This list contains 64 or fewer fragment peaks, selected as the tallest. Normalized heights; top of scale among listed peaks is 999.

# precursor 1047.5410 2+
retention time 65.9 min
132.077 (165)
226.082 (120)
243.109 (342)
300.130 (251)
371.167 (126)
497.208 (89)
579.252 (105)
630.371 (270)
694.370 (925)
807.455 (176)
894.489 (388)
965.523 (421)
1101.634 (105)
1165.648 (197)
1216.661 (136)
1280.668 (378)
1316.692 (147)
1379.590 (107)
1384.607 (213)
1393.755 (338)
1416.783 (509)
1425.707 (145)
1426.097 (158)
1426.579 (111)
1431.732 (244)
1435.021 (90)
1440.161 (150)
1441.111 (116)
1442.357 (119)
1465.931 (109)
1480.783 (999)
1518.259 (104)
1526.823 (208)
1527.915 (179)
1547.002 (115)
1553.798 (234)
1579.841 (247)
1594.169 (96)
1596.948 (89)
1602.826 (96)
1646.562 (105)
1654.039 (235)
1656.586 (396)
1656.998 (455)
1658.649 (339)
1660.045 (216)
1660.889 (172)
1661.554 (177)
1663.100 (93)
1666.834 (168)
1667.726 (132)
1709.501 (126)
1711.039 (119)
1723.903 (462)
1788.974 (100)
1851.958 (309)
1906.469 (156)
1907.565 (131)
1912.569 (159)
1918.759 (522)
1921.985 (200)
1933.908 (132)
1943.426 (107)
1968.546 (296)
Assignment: NQGAGSVSLDSLASLPM(+15.99)LRY-(-0.98)
Match probability: 98%
Theoretical neutral mass: 2093.0575 Da | Precursor mass error: +4.7 ppm | Explained intensity: 47% | Backbone bonds with an ion: 12 of 19 | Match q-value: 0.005 | Neutral mass: 2093.067 Da
Fragment matches: y5 = 694.370, y6 = 807.455, y7 = 894.489, y8 = 965.523, y10 = 1165.648, y11 = 1280.668, y12 = 1393.755, y13 = 1480.783, y14 = 1579.841, y16 = 1723.903, y18 = 1851.958, b2 = 243.109, b3 = 300.130, b4 = 371.167, y5-CH4SO = 630.371, y10-CH4SO = 1101.634, y11-CH4SO = 1216.661, y13-CH4SO = 1416.783, b2-NH3 = 226.082, b6-H2O = 497.208

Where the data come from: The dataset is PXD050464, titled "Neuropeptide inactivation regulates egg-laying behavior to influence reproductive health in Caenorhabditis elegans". The sample under study is from Caenorhabditis elegans. Experimental condition: material: whole worms (adult hermaphrodites); time: day 2 adult; extract: acidified methanol, hexane delipidated, size-exclusion >700 Da, C18 desalted (endogenous peptides). No protease was used to prepare these peptides. The spectra were recorded on Q Exactive.